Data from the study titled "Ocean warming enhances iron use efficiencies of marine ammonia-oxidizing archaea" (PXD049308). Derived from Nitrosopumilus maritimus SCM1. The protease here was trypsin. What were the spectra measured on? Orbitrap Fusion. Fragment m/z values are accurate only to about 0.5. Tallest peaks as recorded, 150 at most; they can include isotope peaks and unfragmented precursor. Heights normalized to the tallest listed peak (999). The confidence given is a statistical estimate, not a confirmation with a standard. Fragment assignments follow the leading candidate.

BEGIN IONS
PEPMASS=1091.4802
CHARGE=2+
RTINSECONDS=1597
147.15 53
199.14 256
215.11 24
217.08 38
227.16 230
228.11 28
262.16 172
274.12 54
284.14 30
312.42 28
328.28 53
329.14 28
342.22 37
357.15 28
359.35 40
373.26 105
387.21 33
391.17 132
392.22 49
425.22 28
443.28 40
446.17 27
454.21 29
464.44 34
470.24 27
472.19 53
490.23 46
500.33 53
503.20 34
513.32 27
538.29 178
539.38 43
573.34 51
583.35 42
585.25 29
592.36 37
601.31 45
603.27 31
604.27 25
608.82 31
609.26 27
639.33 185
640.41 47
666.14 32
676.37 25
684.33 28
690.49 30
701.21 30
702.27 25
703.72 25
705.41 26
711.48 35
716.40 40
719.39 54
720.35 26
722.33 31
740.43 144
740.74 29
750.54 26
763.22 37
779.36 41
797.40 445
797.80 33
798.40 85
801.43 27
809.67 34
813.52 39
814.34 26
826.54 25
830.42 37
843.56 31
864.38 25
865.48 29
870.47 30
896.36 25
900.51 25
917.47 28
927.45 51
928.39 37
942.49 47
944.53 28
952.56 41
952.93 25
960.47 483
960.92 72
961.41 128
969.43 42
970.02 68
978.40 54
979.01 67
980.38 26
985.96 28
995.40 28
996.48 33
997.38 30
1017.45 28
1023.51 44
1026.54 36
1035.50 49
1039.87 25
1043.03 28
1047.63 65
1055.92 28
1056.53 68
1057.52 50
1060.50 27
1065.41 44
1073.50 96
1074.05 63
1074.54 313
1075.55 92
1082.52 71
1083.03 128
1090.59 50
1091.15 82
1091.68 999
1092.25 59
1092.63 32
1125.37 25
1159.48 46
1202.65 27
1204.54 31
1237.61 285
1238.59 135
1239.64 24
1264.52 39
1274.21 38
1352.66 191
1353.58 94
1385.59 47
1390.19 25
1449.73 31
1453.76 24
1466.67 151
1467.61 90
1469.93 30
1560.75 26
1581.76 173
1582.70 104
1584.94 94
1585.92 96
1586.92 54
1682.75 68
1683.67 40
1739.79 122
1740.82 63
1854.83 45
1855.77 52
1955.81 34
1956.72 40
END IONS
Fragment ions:
y1	147.15
y2	262.16
y3	391.17
y4	538.29
y5	639.33
y6	740.43
y7	797.40
y8	960.47
y9	1074.54
y10	1237.61
y11	1352.66
y12	1466.67
y13	1581.76
y14	1682.75
y15	1739.79
y15^2	870.47
y16	1854.83
y17	1955.81
y17^2	978.40
b2	227.16
b3	328.28
b4	443.28
b5	500.33
b6	601.31
b7	716.40
b8	830.42
b12	1385.59
y3-18	373.26
y6-18	722.33
y7-18	779.36
y8-18	942.49
y9-18	1056.53
b4-18	425.22
b6-18	583.35
b8-17	813.52
b9-18	927.45
b11-18	1204.54
a2	199.14
a6	573.34
a9	917.47
prec-18^2	1082.52
y3+i	392.22
y4+i	539.38
y5+i	640.41
b8-17+i	814.34
y9+i	1075.55
y10+i	1238.59
y11+i	1353.58
y12+i	1467.61
y13+i	1582.70
y14+i	1683.67
y15+i	1740.82
y16+i	1855.77
y17+i	1956.72
Proposed peptide: LLTDGTDNDYNYGTTFEDK
Chance of being right: 99%
Formula: C94H136N22O38; Theoretical neutral mass: 2180.9386 Da; Error: +3.3 ppm; Intensity explained: 54%; Bond coverage: 17 of 18; Species: Nitrosopumilus maritimus; Neutral mass: 2180.946 Da; Order not shown by the fragments: none